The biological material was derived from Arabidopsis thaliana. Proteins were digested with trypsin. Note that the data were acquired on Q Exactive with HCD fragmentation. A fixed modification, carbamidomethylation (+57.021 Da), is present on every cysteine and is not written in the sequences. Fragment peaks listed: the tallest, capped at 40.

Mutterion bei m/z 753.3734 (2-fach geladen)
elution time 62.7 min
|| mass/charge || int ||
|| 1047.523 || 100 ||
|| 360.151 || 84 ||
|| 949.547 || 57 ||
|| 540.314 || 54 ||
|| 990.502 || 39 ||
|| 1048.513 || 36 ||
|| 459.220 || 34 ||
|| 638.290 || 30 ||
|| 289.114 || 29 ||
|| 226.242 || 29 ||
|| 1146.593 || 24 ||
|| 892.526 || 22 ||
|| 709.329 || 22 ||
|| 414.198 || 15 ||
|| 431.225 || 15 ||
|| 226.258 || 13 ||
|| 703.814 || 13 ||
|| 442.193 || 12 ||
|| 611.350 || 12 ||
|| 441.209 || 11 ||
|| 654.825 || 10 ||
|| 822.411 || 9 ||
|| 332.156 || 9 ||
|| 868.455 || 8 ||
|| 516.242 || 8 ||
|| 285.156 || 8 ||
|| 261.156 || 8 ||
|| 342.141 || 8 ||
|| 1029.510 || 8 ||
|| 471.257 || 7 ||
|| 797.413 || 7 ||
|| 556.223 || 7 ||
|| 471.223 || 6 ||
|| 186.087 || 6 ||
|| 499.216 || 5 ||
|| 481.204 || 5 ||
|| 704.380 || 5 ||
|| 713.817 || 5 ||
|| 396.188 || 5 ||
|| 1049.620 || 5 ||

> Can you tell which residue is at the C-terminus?
Lysine, written K.

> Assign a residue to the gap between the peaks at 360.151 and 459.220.
Observed difference: 99.069. Matching residue: valine (V). Residue mass: 99.068.

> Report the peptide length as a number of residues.
15 residues.

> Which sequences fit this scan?
1. SSNAVGPALAPS(ph)INK (prob. 0.99)

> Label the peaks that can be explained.
y2 at 261.156 | y5 at 638.290 | y6 at 709.329 | y7 at 822.411 | y9 at 990.502 | y10 at 1047.523 | y11 at 1146.593 | b3 at 289.114 | b4 at 360.151 | b5 at 459.220 | b6 at 516.242 | b9 at 797.413 | b10 at 868.455 | y5-H3PO4 at 540.314 | y6-H3PO4 at 611.350 | y9-H3PO4 at 892.526 | y10-H3PO4 at 949.547 | y10-H2O at 1029.510 | b4-H2O at 342.141 | b5-H2O at 441.209 | b5-NH3 at 442.193 | b6-NH3 at 499.216 | a4 at 332.156 | a5 at 431.225 | p-H3PO4++ at 704.380 | internal NA at 186.087 | internal NAV at 285.156